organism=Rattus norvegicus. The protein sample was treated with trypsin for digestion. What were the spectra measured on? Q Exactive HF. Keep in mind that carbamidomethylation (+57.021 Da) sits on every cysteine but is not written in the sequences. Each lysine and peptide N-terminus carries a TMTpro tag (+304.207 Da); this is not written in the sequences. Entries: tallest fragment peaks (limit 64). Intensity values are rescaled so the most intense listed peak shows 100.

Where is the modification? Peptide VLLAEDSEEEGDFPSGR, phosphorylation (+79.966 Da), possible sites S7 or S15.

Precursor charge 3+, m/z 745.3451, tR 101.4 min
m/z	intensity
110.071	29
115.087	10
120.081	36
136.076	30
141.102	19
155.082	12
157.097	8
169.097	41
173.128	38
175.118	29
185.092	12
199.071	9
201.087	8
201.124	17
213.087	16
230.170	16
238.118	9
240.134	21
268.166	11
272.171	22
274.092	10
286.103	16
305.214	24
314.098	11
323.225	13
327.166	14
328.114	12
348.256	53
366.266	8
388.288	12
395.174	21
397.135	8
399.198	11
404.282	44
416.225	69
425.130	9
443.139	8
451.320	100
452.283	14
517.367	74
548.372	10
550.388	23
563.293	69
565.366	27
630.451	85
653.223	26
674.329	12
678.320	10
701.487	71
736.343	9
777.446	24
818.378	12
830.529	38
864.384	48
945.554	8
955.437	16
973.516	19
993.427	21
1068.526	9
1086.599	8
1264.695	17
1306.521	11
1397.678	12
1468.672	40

The modification resides on S7; written in full, VLLAEDS(ph)EEEGDFPSGR. Looking at y4 at 416.225, y5 at 563.293 and y8 at 864.384, the match is with S7, not with S15.

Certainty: 99%
Fragment matches: 630.451 -> b3 | 517.367 -> b2 | 701.487 -> b4 | 563.293 -> y5 | 416.225 -> y4 | 864.384 -> y8 | 404.282 -> b1 | 830.529 -> b5 | 120.081 -> Imm-F | 175.118 -> y1 | 305.214 -> intact tag | 993.427 -> y9 | 185.092 -> int PS | 1306.521 -> y12-H3PO4 | 399.198 -> y4-NH3 | 678.320 -> y6 | 201.087 -> int AE | 945.554 -> b6 | 157.097 -> int PS-CO